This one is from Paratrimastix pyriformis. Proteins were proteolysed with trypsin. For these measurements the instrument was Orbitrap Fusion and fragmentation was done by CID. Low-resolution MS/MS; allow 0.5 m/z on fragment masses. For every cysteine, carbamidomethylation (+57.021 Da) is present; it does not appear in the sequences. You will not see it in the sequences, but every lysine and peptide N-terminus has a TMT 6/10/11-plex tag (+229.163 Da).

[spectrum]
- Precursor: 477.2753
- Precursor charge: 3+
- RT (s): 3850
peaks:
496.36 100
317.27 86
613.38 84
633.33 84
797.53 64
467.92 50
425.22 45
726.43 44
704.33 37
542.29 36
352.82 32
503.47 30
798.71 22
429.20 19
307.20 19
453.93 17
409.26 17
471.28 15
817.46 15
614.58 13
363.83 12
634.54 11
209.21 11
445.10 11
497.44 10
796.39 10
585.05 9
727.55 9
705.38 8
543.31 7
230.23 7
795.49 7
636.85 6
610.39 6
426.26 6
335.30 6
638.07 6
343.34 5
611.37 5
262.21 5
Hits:
* AQLALAHAYSR (almost certain, 99%)
Mods: only the fixed ones | Molecular formula: C61[13C]4H105N18[15N]O17 | Theoretical neutral mass: 1428.8040 Da | Backbone bonds with an ion: 8 of 10 | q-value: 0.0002 | Order taken from the database: A1-Q2, S10-R11
What each peak is: [(262.21, "y2"), (307.20, "b4^2+"), (317.27, "y5^2+"), (352.82, "y6^2+"), (363.83, "b5^2+"), (409.26, "y7^2+"), (425.22, "y3"), (426.26, "y3 isotope"), (429.20, "b2"), (445.10, "y8^2+"), (467.92, "b7^2+"), (471.28, "precursor-18^3+"), (496.36, "y4"), (497.44, "y4 isotope"), (503.47, "b8^2+"), (542.29, "b3"), (543.31, "b3 isotope"), (585.05, "b9^2+"), (613.38, "b4"), (633.33, "y5"), (704.33, "y6"), (705.38, "y6 isotope"), (726.43, "b5"), (727.55, "b5 isotope"), (797.53, "b6"), (798.71, "b6 isotope"), (817.46, "y7")]